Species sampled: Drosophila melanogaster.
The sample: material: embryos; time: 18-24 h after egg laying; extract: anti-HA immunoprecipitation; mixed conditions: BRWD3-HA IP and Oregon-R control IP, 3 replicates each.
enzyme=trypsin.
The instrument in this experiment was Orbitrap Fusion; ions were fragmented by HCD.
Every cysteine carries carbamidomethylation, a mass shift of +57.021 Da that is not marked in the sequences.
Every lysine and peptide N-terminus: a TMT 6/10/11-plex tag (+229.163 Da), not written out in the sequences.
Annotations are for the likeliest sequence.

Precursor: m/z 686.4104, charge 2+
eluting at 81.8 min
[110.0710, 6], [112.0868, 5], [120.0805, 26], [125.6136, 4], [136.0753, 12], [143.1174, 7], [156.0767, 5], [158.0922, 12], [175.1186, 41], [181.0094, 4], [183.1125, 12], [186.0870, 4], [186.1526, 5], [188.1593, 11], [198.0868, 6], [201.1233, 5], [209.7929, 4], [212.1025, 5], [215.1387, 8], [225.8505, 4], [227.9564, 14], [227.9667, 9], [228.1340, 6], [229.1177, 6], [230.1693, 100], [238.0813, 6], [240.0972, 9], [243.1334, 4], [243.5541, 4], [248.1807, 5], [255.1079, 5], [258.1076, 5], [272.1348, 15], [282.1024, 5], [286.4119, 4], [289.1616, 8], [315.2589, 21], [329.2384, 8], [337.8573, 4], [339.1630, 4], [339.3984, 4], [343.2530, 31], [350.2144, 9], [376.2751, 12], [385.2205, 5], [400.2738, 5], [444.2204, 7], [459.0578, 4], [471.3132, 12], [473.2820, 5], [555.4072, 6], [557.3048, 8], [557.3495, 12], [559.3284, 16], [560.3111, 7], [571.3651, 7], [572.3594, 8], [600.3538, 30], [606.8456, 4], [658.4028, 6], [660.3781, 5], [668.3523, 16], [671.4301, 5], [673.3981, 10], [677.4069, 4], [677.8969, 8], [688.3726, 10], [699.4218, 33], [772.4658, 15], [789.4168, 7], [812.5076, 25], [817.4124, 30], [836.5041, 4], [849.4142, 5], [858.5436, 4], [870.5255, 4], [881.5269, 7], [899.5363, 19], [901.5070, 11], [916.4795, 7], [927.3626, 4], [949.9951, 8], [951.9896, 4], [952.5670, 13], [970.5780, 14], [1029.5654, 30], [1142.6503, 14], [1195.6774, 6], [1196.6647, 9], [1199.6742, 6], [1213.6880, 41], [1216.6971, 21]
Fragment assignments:
y1 175.1186
y2 289.1616
y4 473.2820
y5 560.3111
y6 673.3981
y7 772.4658
y8 901.5070
y9 1029.5654
b1 343.2530
b2 471.3132
b3 600.3538
b4 699.4218
b5 812.5076
b6 899.5363
b7 970.5780
y1-NH3 158.0922
y2-NH3 272.1348
y3-NH3 385.2205
b6-H2O 881.5269
b7-H2O 952.5670
a1 315.2589
a3 572.3594
a4 671.4301
precursor-H2O 2+ 677.4069
precursor-NH3 2+ 677.8969
imm R-NH3 112.0868
tag ion 230.1693
Sequences that fit:
#1 LQEVLSAINR (high)
Modifications: only the fixed ones
Elemental formula: C57[13C]4H107N16[15N]O18
Precursor error: -1.6 ppm
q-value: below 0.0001
Protein match: Muscle-specific protein 300 kDa (Msp300, M9MRD1)
Precursor neutral mass: 1370.806 Da
Stretches of unproven order: none